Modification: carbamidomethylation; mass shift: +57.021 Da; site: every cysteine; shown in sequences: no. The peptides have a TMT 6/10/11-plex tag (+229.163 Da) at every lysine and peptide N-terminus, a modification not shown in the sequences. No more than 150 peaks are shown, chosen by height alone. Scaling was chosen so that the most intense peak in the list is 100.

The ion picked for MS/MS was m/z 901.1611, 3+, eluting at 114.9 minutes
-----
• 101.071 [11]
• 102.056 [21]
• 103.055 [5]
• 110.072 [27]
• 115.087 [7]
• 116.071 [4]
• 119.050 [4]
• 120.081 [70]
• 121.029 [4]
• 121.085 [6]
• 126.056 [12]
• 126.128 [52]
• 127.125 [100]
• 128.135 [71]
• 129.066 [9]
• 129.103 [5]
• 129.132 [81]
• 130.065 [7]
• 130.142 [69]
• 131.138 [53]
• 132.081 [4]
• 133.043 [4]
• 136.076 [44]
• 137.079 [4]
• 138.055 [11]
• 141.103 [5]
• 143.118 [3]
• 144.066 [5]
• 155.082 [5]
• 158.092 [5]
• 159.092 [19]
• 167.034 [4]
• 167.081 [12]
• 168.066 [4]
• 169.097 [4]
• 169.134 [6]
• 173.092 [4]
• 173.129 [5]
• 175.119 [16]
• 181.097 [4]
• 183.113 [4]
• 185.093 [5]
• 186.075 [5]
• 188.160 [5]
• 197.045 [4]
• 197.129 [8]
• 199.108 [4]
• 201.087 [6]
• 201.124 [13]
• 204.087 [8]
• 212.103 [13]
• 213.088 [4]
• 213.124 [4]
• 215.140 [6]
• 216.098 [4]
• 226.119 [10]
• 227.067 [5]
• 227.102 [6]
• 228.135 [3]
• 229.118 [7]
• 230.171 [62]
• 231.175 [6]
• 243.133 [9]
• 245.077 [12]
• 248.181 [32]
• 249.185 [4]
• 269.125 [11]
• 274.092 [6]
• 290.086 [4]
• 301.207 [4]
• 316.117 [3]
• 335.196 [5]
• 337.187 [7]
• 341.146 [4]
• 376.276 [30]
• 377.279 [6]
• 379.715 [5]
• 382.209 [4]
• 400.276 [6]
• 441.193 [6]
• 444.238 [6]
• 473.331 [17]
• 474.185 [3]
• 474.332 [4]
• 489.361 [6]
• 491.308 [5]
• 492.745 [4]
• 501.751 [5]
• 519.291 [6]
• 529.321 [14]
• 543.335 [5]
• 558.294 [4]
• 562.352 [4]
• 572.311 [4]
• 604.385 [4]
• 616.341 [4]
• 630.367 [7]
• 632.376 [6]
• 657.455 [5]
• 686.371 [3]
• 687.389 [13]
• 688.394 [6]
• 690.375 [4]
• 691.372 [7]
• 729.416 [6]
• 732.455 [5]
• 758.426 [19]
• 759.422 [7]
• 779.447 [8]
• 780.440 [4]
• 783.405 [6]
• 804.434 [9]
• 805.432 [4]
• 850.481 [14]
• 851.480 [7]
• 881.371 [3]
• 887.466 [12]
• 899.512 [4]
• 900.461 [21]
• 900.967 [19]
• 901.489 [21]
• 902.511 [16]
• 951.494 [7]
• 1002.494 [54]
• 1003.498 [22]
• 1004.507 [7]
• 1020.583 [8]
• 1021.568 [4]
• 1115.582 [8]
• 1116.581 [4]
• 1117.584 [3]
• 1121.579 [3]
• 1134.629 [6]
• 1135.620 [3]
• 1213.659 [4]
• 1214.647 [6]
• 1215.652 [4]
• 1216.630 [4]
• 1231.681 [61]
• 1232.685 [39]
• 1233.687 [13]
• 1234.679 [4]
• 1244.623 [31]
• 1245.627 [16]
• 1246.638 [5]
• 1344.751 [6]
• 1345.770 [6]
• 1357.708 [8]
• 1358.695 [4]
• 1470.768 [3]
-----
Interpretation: GIETGAEDLEILPNGLAFISSGLR
Certainty: very strong
Share of listed intensity explained: 59%
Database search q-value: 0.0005
Protein match: Paraoxonase (PON1, Q2KIW1)
Residues: 47-70
Protein's organism: Bos taurus
Neutral mass: 2700.461 Da
Marked peaks: 175.119 y1, 519.291 y5, 632.376 y6, 779.447 y7, 850.481 y8, 1020.583 y10, 1134.629 y11, 1231.681 y12, 616.341 y12 2+, 1344.751 y13, 400.276 b2, 529.321 b3, 630.367 b4, 687.389 b5, 758.426 b6, 887.466 b7, 1002.494 b8, 1115.582 b9, 1244.623 b10, 1357.708 b11, 158.092 y1-NH3, 1213.659 y12-H2O, 1214.647 y12-NH3, 1216.630 a10, 269.125 PNG internal, 316.117 AED internal, 382.209 LPNG internal, 102.056 imm E, 120.081 imm F, 230.171 intact tag, 126.128 reporter, 127.125 reporter, 128.135 reporter, 129.132 reporter, 130.142 reporter, 131.138 reporter, 121.085 imm F isotope, 231.175 intact tag isotope, 688.394 b5 isotope, 851.480 y8 isotope, 1003.498 b8 isotope, 1004.507 b8 2nd isotope, 1116.581 b9 isotope, 1117.584 b9 2nd isotope, 1215.652 y12-NH3 isotope, 1232.685 y12 isotope, 1233.687 y12 2nd isotope, 1245.627 b10 isotope, 1246.638 b10 2nd isotope

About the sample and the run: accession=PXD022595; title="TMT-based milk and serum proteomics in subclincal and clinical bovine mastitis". The sample is from Bos taurus. Sample conditions: material: serum. The peptides come from proteins digested with trypsin. Spectra from Q Exactive.